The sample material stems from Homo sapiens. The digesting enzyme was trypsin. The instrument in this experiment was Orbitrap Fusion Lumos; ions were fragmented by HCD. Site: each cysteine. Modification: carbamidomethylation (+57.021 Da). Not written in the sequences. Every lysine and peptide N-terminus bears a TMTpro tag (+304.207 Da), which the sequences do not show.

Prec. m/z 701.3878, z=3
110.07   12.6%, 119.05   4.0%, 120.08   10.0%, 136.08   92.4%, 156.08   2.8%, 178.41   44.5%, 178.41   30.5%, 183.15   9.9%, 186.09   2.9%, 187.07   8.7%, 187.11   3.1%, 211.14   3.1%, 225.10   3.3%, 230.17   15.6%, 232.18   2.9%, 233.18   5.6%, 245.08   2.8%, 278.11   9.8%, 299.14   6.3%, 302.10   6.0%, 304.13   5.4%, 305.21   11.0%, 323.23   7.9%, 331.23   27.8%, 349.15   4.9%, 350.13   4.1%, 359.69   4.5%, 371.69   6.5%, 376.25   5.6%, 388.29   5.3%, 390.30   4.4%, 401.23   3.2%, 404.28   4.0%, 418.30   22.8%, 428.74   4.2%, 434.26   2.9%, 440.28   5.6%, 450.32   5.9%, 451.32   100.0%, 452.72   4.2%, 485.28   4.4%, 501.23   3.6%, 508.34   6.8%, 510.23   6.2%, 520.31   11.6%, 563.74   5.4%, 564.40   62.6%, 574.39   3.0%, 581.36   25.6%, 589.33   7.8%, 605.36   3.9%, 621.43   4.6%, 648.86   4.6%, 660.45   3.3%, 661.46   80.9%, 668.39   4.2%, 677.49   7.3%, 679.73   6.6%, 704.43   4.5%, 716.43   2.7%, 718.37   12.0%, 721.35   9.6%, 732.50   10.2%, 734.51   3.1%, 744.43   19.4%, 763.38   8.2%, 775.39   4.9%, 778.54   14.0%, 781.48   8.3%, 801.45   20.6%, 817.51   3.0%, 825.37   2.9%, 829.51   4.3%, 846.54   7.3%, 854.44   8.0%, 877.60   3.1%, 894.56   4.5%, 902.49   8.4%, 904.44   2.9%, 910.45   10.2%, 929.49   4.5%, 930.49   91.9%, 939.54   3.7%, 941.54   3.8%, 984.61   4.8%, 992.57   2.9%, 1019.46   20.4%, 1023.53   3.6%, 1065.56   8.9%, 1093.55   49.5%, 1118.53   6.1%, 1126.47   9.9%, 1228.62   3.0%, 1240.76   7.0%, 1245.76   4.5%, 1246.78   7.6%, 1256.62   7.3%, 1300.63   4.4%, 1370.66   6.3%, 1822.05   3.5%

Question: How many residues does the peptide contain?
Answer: Length: 12 residues.

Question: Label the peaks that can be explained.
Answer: y1 = 451.32, y2 = 564.40, y3 = 661.46, y3²⁺ = 331.23, y4 = 732.50, y5 = 846.54, b1 = 418.30, b2 = 581.36, b3 = 744.43, b4 = 801.45, b5 = 930.49, b6 = 1093.55, b7 = 1256.62, b8 = 1370.66, y5-NH3 = 829.51, y6-NH3 = 992.57, a1 = 390.30, a3 = 716.43, a5 = 902.49, a6 = 1065.56, a7 = 1228.62, internal PL-CO = 183.15, internal NA = 186.09, internal GE = 187.07, internal PL = 211.14, internal YN = 278.11, internal YNA = 349.15, internal YGE = 350.13, immonium Y = 136.08, cleaved tag = 305.21

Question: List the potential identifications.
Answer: LYYGEYYNAPLK [high]